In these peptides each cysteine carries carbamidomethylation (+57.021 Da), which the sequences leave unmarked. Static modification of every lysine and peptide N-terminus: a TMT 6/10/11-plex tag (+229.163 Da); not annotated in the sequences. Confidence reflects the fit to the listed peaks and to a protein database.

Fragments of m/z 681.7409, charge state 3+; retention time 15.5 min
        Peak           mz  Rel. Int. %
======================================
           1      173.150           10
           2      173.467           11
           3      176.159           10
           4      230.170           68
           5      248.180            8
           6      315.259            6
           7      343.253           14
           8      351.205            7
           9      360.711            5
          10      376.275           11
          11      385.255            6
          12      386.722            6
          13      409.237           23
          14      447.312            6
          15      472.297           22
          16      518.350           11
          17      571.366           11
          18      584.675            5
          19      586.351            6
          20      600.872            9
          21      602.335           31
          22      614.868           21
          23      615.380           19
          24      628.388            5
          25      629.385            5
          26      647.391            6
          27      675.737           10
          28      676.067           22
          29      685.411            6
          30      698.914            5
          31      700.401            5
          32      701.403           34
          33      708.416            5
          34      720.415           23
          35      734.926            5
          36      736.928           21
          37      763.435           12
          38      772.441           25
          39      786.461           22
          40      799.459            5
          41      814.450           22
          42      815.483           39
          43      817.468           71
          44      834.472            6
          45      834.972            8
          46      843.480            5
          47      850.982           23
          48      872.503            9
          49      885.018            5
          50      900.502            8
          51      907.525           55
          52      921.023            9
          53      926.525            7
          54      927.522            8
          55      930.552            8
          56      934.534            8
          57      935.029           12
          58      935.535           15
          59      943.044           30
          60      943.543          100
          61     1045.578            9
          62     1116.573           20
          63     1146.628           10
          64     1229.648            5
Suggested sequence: no peptide assigned
Precursor neutral mass: 2042.201 Da

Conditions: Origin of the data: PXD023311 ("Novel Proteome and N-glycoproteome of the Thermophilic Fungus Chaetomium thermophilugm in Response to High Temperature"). Origin (species): Thermochaetoides thermophila. Recorded for this sample: strain: CGMCC 3.17990; material: mycelium; medium: CCM medium; time: 3 days growth; temperature: 30, 50 and 55 °C mixed in one TMT set; fraction: 15. The protease used was trypsin. Data were collected with HCD fragmentation on Q Exactive Plus.